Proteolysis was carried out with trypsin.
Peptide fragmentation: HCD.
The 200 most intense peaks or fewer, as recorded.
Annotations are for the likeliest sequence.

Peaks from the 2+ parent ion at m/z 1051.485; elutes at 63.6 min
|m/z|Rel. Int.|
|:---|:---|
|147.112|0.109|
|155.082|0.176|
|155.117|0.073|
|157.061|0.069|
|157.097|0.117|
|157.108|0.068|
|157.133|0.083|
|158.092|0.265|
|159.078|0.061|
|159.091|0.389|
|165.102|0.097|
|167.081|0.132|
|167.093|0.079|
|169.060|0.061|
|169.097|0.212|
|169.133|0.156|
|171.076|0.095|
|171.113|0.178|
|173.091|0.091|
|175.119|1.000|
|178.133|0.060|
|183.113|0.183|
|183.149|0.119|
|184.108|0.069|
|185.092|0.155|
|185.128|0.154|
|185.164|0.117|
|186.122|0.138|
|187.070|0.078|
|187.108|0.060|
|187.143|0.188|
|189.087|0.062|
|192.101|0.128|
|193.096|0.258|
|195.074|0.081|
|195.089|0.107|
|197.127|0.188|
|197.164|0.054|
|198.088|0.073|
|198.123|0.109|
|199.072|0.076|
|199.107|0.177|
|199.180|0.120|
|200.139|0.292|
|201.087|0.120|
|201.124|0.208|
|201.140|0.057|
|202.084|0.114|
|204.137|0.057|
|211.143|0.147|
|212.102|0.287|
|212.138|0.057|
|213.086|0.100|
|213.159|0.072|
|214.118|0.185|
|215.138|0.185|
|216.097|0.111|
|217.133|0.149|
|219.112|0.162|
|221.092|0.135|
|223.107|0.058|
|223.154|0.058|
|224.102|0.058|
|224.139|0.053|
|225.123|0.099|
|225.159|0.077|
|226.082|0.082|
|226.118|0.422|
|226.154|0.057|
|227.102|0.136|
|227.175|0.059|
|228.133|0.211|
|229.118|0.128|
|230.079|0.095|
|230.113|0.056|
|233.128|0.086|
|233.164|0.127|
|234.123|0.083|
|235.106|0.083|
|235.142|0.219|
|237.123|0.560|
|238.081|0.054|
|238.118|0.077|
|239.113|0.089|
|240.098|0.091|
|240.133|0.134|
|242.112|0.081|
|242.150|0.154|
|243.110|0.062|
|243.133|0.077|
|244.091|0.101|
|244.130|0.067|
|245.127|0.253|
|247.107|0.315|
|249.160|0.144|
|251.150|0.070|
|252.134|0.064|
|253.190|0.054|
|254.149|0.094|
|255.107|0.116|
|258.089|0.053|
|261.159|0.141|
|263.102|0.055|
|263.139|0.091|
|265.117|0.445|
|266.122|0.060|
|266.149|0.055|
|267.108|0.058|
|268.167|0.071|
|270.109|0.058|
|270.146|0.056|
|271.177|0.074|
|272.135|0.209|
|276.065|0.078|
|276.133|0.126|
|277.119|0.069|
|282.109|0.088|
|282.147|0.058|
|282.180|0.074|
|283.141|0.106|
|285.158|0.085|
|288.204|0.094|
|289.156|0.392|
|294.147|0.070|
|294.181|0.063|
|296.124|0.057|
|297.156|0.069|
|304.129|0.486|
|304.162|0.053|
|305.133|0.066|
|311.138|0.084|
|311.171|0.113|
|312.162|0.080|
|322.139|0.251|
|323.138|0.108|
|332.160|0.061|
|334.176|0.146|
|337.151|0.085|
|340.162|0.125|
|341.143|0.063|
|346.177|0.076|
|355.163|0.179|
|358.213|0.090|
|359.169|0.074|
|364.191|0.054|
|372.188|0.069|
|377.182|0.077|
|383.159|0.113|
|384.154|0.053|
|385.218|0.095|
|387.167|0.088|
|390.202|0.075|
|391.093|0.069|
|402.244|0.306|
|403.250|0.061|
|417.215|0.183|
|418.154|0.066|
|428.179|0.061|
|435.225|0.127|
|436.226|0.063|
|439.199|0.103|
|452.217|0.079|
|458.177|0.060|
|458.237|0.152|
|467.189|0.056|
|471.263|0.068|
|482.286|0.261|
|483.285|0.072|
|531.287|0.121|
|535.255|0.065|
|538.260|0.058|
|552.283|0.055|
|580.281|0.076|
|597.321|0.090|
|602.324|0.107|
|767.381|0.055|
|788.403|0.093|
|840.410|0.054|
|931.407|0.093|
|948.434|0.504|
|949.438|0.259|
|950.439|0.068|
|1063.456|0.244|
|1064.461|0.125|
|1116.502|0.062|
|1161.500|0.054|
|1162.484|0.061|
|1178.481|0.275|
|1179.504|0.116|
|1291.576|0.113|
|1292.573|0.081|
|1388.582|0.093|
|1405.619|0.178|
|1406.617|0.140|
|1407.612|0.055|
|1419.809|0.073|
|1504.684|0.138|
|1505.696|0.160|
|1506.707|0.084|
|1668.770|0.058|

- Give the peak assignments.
  175.119 → y1
402.244 → y3
531.287 → y4
602.324 → y5
788.403 → y6
948.434 → y7
1063.456 → y8
1178.481 → y9
1291.576 → y10
1405.619 → y11
1504.684 → y12
171.113 → b2
334.176 → b3
435.225 → b4
157.108 → y1-H2O
158.092 → y1-NH3
272.135 → y2-NH3
385.218 → y3-NH3
931.407 → y7-NH3
1388.582 → y11-NH3
417.215 → b4-H2O
580.281 → b5-H2O
304.129 → int GYT-H2O
322.139 → int GYT
377.182 → int YVN
387.167 → int WAE
391.093 → int DDC[+57.0215]
418.154 → int C[+57.0215]WA
428.179 → int YTY
159.091 → immonium W
305.133 → int GYT-H2O isotope
403.250 → y3 isotope
436.226 → b4 isotope
949.438 → y7 isotope
950.439 → y7 2nd isotope
1064.461 → y8 isotope
1292.573 → y10 isotope
1406.617 → y11 isotope
1407.612 → y11 2nd isotope
1505.696 → y12 isotope
1506.707 → y12 2nd isotope

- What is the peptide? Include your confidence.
  LGYTYVNIDDC[+57.0215]WAELNR 0.99

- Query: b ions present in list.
  b2, b3 and b4.